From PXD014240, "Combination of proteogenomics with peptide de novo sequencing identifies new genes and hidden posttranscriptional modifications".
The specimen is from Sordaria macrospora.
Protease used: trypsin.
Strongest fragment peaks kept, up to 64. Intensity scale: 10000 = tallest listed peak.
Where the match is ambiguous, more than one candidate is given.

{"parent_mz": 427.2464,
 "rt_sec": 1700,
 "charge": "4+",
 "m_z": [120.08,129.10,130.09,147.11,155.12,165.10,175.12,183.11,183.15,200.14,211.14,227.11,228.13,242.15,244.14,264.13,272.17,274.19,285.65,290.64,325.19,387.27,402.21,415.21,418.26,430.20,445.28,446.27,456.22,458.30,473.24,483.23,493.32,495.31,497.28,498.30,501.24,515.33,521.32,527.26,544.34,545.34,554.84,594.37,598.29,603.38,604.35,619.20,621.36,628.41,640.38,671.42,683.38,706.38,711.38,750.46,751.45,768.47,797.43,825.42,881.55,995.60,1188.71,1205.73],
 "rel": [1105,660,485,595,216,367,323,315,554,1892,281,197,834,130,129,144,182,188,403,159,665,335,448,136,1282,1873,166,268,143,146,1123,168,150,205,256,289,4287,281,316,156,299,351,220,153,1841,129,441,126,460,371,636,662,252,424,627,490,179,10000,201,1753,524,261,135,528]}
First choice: SRGEAPLNIPGRPLTK (99%)
Formula: C74H128N24O22
Monoisotopic mass: 1704.9635 Da
Cleavages seen: 10 of 15
Protein match: Amidohydrolase-related domain-containing protein (SMACR_02181, A0A8S8ZTF0)
Protein positions: 62-77
Taxon: Sordaria macrospora
Neutral mass: 1704.956 Da
Ion assignments: 147.11: y1; 458.30: y4; 671.42: y6; 768.47: y7; 881.55: y8; 995.60: y9; 498.30: y9 2+; 554.84: y10 2+; 1205.73: y11; 244.14: b2; 430.20: b4; 501.24: b5; 598.29: b6; 711.38: b7; 825.42: b8; 129.10: y1-H2O; 130.09: y1-NH3; 750.46: y7-H2O; 751.45: y7-NH3; 1188.71: y11-NH3; 227.11: b2-NH3; 483.23: b5-H2O; 290.64: b6-H2O 2+; 402.21: a4; 473.24: a5; 683.38: a7; 183.15: int. PL-CO; 200.14: int. LN-CO; 211.14: int. PL; 228.13: int. LN; 325.19: int. PLN; 521.32: int. PGRPL